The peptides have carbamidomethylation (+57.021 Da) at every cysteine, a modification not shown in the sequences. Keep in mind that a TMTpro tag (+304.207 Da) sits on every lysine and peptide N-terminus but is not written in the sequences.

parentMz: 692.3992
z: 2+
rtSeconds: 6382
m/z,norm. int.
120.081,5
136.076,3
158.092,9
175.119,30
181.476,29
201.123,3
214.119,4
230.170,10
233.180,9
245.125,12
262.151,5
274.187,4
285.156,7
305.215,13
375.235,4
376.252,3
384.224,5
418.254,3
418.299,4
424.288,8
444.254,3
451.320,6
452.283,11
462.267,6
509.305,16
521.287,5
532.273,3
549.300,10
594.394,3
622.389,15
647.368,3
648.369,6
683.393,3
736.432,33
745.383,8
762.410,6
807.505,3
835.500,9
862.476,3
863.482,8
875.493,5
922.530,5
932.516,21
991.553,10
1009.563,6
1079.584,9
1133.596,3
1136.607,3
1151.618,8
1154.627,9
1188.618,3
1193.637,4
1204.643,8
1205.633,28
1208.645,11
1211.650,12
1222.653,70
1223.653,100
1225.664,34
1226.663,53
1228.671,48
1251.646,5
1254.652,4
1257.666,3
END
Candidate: FGLNVSSISR
Match confidence: almost certain
Calculated monoisotopic mass: 1382.7843 Da
Mass error: -0.3 ppm
Cleavages seen: 9 of 9
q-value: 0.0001
Order not fixed by the main ion series: none
Peak annotations:
120.081 Imm-F
158.092 y1-NH3+
175.119 y1+
245.125 y2-NH3+
262.151 y2+
285.156 internal GLN
305.215 cleaved tag
375.235 y3+
384.224 internal GLNV
424.288 a1+
444.254 y4-H2O+
452.283 b1+
462.267 y4+
509.305 b2+
532.273 y5-NH3+
549.300 y5+
594.394 a3+
622.389 b3+
648.369 y6+
683.393 precursor-H2O++
736.432 b4+
745.383 y7-NH3+
762.410 y7+
807.505 a5+
835.500 b5+
875.493 y8+
922.530 b6+
932.516 y9+
991.553 b7-H2O+
1009.563 b7+

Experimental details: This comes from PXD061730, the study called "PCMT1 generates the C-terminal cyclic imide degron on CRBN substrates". Organisms in this study: Homo sapiens and Mus musculus. Recorded for this sample: run type: fraction series; material: hippocampus; tmt channels: wild type and Crbn knockout mice (4 each); fraction: 7. Cleaved with trypsin. Which instrument and fragmentation? Orbitrap Eclipse and HCD.